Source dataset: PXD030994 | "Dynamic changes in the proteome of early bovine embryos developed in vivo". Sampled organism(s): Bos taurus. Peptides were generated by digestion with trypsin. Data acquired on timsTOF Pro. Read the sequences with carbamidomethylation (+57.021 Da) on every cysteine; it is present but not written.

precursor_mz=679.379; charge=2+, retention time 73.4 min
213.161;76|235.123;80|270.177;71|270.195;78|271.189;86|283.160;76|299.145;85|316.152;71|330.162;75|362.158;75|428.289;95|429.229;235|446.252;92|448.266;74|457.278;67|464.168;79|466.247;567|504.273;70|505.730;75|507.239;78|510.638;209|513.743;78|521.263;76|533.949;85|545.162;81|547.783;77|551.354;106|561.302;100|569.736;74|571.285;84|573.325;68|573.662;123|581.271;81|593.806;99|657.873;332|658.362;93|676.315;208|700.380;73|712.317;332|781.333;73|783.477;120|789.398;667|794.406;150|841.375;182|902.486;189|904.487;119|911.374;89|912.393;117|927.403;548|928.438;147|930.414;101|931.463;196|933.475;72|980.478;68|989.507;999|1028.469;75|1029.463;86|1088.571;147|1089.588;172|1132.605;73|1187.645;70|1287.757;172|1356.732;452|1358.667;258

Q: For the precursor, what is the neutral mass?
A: 1356.743 Da = 2 × (m/z − 1.00728).

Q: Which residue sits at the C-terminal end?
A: That is lysine (K).

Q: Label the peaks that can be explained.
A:
ion	m/z
b3	270.177
y4-17	429.229
y4	446.252
b6-18	551.354
y6	676.315
y7	789.398
y8	902.486
y9	989.507
y10	1088.571
y11	1187.645

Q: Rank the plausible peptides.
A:
1. GIVVSILDDGIEK - 99%